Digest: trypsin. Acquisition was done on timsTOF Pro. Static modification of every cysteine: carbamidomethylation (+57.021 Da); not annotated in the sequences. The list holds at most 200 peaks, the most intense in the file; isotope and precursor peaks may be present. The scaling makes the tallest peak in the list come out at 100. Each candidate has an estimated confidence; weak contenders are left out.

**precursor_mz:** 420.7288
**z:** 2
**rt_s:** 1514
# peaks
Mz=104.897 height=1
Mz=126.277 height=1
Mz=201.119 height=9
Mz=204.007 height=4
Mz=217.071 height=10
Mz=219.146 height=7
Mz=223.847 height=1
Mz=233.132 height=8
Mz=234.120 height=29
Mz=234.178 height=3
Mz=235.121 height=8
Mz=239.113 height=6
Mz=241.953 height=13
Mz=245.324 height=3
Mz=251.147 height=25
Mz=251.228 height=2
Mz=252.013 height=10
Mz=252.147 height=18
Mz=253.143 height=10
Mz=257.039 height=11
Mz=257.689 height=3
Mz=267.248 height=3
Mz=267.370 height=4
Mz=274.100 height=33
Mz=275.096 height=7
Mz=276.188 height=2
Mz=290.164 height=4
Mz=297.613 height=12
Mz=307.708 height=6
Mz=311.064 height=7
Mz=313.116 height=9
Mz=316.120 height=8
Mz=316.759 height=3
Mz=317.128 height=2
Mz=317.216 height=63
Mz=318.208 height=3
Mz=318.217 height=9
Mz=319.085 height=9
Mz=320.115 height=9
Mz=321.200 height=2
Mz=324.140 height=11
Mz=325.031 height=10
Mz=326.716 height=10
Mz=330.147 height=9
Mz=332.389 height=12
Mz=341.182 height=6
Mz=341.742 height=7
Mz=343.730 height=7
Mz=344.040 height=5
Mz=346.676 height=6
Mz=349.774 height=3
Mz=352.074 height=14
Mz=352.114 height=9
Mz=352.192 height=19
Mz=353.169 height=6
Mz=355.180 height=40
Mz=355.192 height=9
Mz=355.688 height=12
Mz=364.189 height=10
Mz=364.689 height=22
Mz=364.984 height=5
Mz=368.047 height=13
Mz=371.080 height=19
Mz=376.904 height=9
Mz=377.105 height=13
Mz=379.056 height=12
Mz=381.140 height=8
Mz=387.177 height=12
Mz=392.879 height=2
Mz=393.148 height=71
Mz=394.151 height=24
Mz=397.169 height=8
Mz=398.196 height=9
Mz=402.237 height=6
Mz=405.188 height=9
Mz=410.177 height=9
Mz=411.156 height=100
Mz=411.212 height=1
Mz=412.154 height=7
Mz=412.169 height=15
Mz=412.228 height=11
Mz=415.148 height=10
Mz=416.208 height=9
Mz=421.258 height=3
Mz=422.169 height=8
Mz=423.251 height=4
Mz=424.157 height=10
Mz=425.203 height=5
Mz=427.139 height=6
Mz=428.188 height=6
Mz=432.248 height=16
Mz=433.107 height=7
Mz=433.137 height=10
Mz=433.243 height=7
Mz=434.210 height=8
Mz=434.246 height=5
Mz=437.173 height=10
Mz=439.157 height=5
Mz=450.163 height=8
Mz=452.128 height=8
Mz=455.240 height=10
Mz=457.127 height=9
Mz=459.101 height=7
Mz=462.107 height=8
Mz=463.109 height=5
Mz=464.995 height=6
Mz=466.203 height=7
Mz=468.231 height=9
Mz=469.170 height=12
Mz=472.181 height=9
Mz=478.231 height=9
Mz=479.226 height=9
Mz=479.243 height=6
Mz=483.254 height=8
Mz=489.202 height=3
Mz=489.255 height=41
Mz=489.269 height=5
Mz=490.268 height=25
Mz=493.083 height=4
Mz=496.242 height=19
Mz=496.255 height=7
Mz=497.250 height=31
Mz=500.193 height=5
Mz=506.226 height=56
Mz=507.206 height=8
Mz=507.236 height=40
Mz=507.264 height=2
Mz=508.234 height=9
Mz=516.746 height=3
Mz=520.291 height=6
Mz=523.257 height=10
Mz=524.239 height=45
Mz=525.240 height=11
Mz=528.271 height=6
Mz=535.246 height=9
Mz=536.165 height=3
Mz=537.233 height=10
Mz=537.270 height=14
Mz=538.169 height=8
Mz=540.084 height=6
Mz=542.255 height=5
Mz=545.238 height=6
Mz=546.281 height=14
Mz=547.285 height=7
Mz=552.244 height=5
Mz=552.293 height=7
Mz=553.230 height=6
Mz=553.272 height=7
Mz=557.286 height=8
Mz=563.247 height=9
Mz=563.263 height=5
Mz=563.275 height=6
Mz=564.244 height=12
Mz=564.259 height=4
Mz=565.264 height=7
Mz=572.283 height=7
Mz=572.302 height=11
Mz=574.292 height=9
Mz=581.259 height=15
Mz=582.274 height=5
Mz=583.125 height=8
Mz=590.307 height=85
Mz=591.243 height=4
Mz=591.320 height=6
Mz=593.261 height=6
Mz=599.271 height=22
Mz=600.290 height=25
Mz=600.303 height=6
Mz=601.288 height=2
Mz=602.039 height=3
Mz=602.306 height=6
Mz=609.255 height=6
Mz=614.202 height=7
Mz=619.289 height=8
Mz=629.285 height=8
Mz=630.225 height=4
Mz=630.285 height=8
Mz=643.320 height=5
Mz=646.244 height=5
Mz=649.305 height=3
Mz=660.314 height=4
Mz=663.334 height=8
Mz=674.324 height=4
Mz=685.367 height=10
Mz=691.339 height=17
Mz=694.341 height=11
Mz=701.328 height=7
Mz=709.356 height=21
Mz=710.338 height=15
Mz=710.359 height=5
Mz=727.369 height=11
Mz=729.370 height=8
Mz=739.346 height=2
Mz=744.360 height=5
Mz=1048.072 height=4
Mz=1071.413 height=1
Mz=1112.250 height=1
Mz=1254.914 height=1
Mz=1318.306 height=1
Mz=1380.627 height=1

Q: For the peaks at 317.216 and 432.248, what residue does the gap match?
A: The distance between the peaks is 115.032, which fits the residue mass of aspartate (D), 115.027.

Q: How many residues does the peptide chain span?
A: 8 residues long.

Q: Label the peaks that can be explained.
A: internal HTGD = 411.156, y6 = 590.307, y3 = 317.216, b5-H2O = 506.226, b5 = 524.239, y5 = 489.255, y7-H2O²⁺ = 355.180, internal TGD = 274.100, b2 = 251.147, y7-H2O = 709.356, b3 = 352.192, a5 = 496.242, y4 = 432.248, y7-NH3 = 710.338, b5 isotope = 525.240, y7 = 727.369, y6-H2O = 572.302, b7 = 694.341, y7²⁺ = 364.189, y3 isotope = 318.217, b2-H2O = 233.132, y7-H2O isotope = 710.359

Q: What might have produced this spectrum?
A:
- LHTGDIGK | 98%

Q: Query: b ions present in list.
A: b2, b3, b5 and b7.

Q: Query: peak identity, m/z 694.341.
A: m/z 694.341 is labelled b7, which refers to the first 7 residues (LHTGDIG), charge 1+.